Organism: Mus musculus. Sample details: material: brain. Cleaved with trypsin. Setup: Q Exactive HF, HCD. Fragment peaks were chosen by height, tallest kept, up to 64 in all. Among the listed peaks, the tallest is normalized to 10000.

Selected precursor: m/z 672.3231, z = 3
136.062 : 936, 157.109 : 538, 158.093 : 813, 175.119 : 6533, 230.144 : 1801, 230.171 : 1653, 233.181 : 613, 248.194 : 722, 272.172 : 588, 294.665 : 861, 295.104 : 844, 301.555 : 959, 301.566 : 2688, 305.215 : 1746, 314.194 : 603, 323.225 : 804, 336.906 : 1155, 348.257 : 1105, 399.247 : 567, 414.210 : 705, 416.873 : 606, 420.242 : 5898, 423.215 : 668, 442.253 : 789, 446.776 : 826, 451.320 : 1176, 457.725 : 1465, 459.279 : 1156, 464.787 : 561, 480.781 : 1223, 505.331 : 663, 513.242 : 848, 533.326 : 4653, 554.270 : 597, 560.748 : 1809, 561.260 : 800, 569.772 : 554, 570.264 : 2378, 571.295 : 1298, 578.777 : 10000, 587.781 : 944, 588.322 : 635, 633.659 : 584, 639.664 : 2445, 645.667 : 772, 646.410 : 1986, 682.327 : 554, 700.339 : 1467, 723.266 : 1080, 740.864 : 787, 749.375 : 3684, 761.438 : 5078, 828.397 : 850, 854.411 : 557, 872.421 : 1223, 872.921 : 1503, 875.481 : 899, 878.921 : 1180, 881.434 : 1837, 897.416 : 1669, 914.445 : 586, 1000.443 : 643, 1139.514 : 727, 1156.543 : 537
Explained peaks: {"y1 +R": 175.119, "y3 +QR": 459.279, "y3++": 230.144, "y4 +E": 588.322, "y4++": 294.665, "y6++ +QE": 423.215, "b1 +[TMTpro]-D": 420.242, "b2 +L": 533.326, "b3 +L": 646.410, "b4 +D": 761.438, "b5 +N": 875.481, "y1-H2O": 157.109, "y1-NH3": 158.093, "y2-NH3": 314.194, "y3-NH3": 442.253, "y4-NH3": 571.295, "y5-NH3": 700.339, "y6-NH3": 828.397, "y6-H2O++": 414.210, "y7-H3PO4": 914.445, "y7-H3PO4++": 457.725, "y9-H3PO4": 1156.543, "y9-H3PO4++": 578.777, "y12-H3PO4++": 749.375, "a2": 505.331, "prec-H3PO4+++": 639.664, "tag ion": 305.215}
Call: [TMTpro]-DLLDNQS[Phospho]QEEQRR
Confidence: 0.99
PTMs: a TMTpro tag on the N-terminus and phosphorylation on S7 | Formula: C72[13C]7H133N24[15N]2O33P | Calculated monoisotopic mass: 2013.9442 Da | Mass error: +1.6 ppm | Backbone bonds with an ion: 9 of 12 | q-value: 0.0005 | Residues whose order the peaks leave open: Q6-S7, Q8-E9, Q11-R12